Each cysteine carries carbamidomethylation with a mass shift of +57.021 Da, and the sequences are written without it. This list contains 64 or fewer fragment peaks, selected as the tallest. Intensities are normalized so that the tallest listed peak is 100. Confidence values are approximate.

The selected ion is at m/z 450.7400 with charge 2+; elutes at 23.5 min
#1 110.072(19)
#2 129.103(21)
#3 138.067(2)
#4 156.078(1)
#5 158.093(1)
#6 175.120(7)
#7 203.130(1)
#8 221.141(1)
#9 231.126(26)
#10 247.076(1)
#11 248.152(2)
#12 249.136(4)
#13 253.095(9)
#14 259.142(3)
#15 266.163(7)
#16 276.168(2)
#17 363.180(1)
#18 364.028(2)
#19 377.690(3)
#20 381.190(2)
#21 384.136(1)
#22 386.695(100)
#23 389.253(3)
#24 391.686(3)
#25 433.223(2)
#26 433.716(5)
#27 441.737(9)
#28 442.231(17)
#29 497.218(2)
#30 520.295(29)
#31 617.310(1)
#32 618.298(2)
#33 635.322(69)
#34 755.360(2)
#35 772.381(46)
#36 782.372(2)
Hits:
1) KHDMLTR	probable
Modifications: none | Elemental formula: C37H65N13O11S | Calculated mass: 899.4647 Da | Bond coverage: 6 of 6 | Source protein: RAD50-interacting protein 1 (RINT1, Q6NUQ1) | Position in protein: 603-609 | Taxon: Homo sapiens | Observed mass: 899.465 Da | Residues the ladder does not order: none
Peak annotations:
  110.072 Imm-H
  158.093 y1-NH3
  175.120 y1
  247.076 internal DM
  248.152 b2-H2O
  249.136 b2-NH3
  253.095 internal HD
  259.142 y2-NH3
  266.163 b2
  276.168 y2
  363.180 b3-H2O
  377.690 y6-H2O 2+
  381.190 b3
  384.136 internal HDM
  386.695 y6 2+
  389.253 y3
  441.737 prec-H2O 2+
  442.231 prec-NH3 2+
  497.218 internal HDML
  520.295 y4
  617.310 y5-H2O
  618.298 y5-NH3
  635.322 y5
  755.360 y6-NH3
  772.381 y6

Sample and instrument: The sample comes from Homo sapiens. Method used for fragmentation: HCD.